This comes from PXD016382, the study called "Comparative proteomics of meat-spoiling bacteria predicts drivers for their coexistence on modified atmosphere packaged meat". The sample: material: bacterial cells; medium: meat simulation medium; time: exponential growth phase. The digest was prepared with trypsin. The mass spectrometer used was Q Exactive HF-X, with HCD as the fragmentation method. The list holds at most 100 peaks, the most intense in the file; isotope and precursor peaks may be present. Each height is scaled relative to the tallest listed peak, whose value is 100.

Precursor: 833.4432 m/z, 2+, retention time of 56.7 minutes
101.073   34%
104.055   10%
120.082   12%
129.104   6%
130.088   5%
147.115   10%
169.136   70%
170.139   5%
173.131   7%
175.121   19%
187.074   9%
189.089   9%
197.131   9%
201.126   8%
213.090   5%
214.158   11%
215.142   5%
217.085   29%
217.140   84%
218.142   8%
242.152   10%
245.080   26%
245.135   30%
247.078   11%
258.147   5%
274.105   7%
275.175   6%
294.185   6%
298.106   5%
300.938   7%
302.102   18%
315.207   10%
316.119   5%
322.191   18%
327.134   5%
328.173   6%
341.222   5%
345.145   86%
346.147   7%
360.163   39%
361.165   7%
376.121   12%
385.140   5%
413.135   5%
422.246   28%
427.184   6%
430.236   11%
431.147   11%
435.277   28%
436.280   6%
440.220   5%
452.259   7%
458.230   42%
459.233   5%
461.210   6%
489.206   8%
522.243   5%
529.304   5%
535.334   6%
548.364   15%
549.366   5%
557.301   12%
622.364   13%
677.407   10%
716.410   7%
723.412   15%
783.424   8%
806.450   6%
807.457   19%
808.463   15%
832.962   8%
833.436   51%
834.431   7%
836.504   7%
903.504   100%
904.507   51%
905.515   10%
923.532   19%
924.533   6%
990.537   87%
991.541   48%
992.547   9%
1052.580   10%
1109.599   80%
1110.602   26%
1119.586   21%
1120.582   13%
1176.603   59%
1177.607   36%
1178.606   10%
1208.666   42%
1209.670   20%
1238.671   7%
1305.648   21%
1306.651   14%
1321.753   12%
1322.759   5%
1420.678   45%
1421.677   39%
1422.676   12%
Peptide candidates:
1) SEQIVGESITSIFQK, 90%
Mods: none
Calculated monoisotopic mass: 1664.8621 Da
Error: +5.8 ppm
Matched intensity: 32%
Bond coverage: 13 of 14
Protein: Ribonuclease J (rnj, A0AAW9K8Y8)
Position in protein: 208-222
Peak labels:
147.115  y_1
275.175  y_2
422.246  y_3
535.334  y_4
622.364  y_5
723.412  y_6
836.504  y_7
923.532  y_8
1052.580  y_9
1109.599  y_10
1208.666  y_11
1321.753  y_12
217.085  b_2
345.145  b_3
458.230  b_4
557.301  b_5
129.104  y_1-H2O
130.088  y_1-NH3
258.147  y_2-NH3
716.410  y_13-H2O++
327.134  b_3-H2O
440.220  b_4-H2O
189.089  a_2
430.236  a_4
529.304  a_5
274.105  int(GES)
341.222  int(QIV)
101.073  immonium Q
120.082  immonium F
346.147  b_3 M+1
459.233  b_4 M+1
924.533  y_8 M+1
1110.602  y_10 M+1
1209.670  y_11 M+1
1322.759  y_12 M+1
Another precursor seems to contribute: LMDEGESPEEILFR (2+), giving y_1 175.121, b_2 245.135, y_2 322.191, b_3 360.163, y_3 435.277, b_4 489.206, y_4 548.364, y_5 677.407, y_6 806.450, y_7 903.504, y_8 990.537, y_9 1119.586, y_10 1176.603, y_11 1305.648, y_12 1420.678